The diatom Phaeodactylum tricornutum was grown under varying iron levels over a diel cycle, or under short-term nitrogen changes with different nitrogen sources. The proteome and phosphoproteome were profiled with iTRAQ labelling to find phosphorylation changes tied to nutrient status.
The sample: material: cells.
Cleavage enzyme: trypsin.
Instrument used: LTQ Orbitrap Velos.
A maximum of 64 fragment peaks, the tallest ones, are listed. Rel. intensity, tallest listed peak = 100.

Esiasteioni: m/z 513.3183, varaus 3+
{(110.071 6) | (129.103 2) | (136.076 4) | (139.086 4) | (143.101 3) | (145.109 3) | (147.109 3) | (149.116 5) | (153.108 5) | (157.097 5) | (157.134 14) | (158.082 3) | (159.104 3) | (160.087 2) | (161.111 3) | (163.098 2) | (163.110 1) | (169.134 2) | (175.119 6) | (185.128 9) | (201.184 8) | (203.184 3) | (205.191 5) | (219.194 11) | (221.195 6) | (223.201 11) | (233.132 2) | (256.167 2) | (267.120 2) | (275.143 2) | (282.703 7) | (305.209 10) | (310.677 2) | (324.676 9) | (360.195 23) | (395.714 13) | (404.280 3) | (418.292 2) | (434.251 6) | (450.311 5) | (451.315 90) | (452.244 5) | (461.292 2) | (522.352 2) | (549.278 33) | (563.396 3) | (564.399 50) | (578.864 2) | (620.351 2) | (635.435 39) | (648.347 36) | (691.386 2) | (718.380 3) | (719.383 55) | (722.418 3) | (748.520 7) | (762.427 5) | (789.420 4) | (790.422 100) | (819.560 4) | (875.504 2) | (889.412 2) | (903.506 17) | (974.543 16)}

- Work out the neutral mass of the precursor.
  1536.933 Da, from (m/z − 1.00728) × 3.

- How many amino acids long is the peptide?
  The peptide is 9 residues long.

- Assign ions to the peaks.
  - 451.315: y1 +K[iTRAQ8plex]
- 564.399: y2 +I
- 282.703: y2 2+
- 635.435: y3 +A
- 748.520: y4 +L
- 819.560: y5 +A
- 434.251: b1 +[iTRAQ8plex]-E
- 549.278: b2 +D
- 648.347: b3 +V
- 719.383: b4 +A
- 790.422: b5 +A
- 903.506: b6 +L
- 974.543: b7 +A
- 620.351: a3
- 691.386: a4
- 762.427: a5
- 875.504: a6
- 157.134: AL-CO internal
- 185.128: AL internal
- 305.209: cleaved tag

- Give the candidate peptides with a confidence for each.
  [iTRAQ8plex]-EDVAALAIK[iTRAQ8plex]
Certainty: almost certain, 99%

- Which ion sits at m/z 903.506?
  Peak m/z 903.506 -> b6: the first 6 residues (EDVAAL), charge 1+.

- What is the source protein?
  NAD(P)-binding domain-containing protein (PHATRDRAFT_26382, B7FVE3), residues 225 to 233.